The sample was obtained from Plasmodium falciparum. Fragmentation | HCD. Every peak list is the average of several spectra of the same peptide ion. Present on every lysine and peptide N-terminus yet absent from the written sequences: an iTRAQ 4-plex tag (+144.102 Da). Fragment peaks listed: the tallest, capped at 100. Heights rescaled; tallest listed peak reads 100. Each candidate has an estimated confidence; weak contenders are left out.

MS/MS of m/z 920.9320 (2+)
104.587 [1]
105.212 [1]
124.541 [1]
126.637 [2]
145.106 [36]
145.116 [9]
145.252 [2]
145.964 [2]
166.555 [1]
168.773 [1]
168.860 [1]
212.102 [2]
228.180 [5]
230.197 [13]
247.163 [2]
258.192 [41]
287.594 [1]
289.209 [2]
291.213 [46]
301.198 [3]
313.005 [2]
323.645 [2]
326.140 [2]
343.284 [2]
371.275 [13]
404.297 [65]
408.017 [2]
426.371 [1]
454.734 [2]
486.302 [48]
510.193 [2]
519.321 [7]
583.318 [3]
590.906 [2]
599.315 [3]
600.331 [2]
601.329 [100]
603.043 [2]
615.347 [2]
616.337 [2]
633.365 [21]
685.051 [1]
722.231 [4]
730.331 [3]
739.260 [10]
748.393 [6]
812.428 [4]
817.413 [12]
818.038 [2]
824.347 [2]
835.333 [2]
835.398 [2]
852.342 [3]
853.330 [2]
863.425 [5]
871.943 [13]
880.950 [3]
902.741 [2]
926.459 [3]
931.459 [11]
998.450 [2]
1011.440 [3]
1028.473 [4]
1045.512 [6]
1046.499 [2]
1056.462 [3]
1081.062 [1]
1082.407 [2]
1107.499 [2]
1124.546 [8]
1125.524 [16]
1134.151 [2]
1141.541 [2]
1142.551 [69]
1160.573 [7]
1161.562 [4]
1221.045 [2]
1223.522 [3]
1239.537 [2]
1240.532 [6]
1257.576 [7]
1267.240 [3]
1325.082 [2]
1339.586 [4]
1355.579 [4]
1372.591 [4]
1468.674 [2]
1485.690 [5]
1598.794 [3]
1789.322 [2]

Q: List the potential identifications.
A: IIDDPNNS[Phospho]DNDIK (0.99)

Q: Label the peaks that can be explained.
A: whole tag (145.11), int(PN) (212.10), a1 (230.20), b1 (258.19), y1 (291.21), int(PNN) (326.14), a2 (343.28), b2 (371.28), y2 (404.30), b3 (486.30), y3 (519.32), b4-H2O (583.32), b4 (601.33), y4-H2O (615.35), y4-NH3 (616.34), y4 (633.37), y5 (748.39), b6 (812.43), y6-H3PO4 (817.41), parent-H3PO4²⁺ (871.94), b7 (926.46), y7-H3PO4 (931.46), y9-H3PO4 (1142.55), y9 (1240.53), y10-H3PO4 (1257.58), b11-H3PO4 (1339.59), y11-H3PO4 (1372.59), y12-H3PO4 (1485.69)

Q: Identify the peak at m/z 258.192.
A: The annotation at m/z 258.192 is b1, which stands for the first residue (I), charge 1+.

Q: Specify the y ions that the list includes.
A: y1, y2, y3, y4, y5 and y9.

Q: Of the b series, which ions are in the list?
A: b1, b2, b3, b4, b6 and b7.